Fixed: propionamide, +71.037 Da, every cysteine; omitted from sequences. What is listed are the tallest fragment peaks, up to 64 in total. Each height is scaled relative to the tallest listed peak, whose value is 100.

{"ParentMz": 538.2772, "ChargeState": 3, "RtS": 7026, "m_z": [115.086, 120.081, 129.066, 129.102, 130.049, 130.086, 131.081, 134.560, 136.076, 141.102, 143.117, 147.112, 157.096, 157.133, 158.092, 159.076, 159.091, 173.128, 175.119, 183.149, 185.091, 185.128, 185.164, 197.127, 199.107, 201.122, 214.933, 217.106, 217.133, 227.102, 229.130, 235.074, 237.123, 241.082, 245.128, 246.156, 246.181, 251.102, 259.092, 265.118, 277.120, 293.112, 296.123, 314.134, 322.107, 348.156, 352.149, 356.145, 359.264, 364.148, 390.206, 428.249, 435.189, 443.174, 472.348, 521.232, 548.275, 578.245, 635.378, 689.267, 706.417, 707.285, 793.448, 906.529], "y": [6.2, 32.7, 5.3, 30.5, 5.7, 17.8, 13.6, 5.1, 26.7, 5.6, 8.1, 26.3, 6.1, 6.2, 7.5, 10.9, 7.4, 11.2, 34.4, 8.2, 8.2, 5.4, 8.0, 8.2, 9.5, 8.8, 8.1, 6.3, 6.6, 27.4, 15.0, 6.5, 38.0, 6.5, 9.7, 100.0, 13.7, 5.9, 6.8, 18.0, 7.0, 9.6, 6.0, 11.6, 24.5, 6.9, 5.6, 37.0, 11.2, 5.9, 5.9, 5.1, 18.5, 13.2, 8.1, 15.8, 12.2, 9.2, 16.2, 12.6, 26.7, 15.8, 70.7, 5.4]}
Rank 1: TYSPEEISAM[Dioxidation]ILVK
Match confidence: high, 90%
PTMs: dioxidation on M10 | Calculated mass: 1611.8066 Da | Share of listed intensity explained: 49% | Bond coverage: 11 of 13 | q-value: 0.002 | Protein match: Uncharacterized protein (PANT1444_LOCUS8548, A0A7S0EII7) | Position in protein: 154-167 | Neutral mass: 1611.810 Da | Residues whose order the peaks leave open: T1-Y2, P4-E5
Assigned peaks: y7 793.448, a2 237.123, internal PEE 356.145, y1-H2O 129.102, y6 706.417, imm(Y) 136.076, y1 147.112, internal SAM[Dioxidation] 322.107, internal ISAM[Dioxidation] 435.189, b2 265.118, y1-NH3 130.086, y5 635.378, b6 707.285, y2 246.181, internal SPEE 443.174, internal SPE 314.134, y3 359.264, b5 578.245, y4 472.348, internal YSP 348.156, internal SPE-H2O 296.123, internal M[Dioxidation]IL 390.206, b3 352.149, y8 906.529

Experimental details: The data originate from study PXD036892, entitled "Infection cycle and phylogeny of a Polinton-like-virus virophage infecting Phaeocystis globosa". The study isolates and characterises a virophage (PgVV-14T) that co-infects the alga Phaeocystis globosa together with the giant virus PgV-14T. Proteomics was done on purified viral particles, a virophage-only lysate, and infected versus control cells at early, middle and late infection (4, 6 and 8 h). The digestion used trypsin. Fragment ions were generated by HCD.